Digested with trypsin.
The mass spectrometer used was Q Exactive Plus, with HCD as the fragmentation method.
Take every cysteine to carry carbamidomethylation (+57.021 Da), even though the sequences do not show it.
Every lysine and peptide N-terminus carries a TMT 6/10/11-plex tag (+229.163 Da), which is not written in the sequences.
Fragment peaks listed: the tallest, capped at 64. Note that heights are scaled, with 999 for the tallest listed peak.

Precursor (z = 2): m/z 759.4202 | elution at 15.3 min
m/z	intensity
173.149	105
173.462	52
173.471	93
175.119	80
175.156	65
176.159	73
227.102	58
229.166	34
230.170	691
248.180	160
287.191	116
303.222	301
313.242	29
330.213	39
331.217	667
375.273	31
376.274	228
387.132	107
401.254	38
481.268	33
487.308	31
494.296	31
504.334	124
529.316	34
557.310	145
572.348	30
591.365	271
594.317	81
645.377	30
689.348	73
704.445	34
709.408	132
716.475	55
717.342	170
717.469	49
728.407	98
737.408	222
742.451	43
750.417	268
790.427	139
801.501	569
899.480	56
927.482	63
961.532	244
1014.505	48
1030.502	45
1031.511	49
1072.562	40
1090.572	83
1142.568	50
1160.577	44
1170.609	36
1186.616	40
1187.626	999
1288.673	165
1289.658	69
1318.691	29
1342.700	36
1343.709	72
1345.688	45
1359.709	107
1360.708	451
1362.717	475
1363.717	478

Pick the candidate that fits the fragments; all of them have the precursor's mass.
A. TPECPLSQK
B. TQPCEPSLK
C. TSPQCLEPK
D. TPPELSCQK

Option: A; peptide: TPECPLSQK. Matches (b and y ions) = 17 for A, 5 for B, 5 for C and 8 for D.

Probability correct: 0.99
Fragment annotation: 227.102 = internal-PE; 230.170 = whole tag; 303.222 = a1+; 331.217 = b1+; 376.274 = y1+; 387.132 = internal-PEC; 401.254 = y5++; 481.268 = y6++; 487.308 = y2-NH3+; 504.334 = y2+; 529.316 = a3+; 557.310 = b3+; 591.365 = y3+; 594.317 = y8++; 689.348 = a4+; 704.445 = y4+; 717.342 = b4+; 750.417 = parent-H2O++; 801.501 = y5+; 899.480 = a6+; 927.482 = b6+; 961.532 = y6+; 1014.505 = b7+; 1072.562 = y7-H2O+; 1090.572 = y7+; 1142.568 = b8+; 1170.609 = y8-NH3+; 1187.626 = y8+